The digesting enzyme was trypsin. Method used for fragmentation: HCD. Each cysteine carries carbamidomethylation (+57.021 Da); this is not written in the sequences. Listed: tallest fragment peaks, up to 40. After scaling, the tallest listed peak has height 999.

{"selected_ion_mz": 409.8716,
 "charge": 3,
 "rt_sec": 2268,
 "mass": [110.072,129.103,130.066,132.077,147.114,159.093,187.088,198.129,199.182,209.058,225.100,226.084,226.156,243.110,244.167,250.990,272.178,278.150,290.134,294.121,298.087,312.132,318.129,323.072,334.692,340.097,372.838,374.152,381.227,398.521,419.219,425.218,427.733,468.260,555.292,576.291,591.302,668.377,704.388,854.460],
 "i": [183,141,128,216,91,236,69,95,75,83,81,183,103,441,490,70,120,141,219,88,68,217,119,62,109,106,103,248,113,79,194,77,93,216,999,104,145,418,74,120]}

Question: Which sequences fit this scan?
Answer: {"NQMWLSSHPK": "very strong, 99%"}

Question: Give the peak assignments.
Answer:
mz,ion
110.072,Imm-H
129.103,y1-H2O
147.114,y1
159.093,Imm-W
225.100,b2-H2O
226.084,b2-NH3
226.156,y2-H2O
243.110,b2
244.167,y2
278.150,y5(2+)
290.134,internal-MW-CO
294.121,internal-SSH-H2O
312.132,internal-SSH
318.129,internal-MW
334.692,y6(2+)
374.152,b3
381.227,y3
419.219,y7-NH3(2+)
425.218,internal-LSSH
427.733,y7(2+)
468.260,y4
555.292,y5
668.377,y6
854.460,y7

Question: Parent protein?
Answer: Phosphatidylinositol-3,5-bisphosphate 3-phosphatase MTMR4 (MTMR4, Q9NYA4), residues 979 to 988.

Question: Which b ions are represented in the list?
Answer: b2 and b3.

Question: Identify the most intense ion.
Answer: The ion y5 gives the peak at m/z 555.292; it corresponds to the last 5 residues (SSHPK), charge 1+.

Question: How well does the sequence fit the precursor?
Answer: m/z calculated: 409.8695. Resulting error: +5.2 ppm.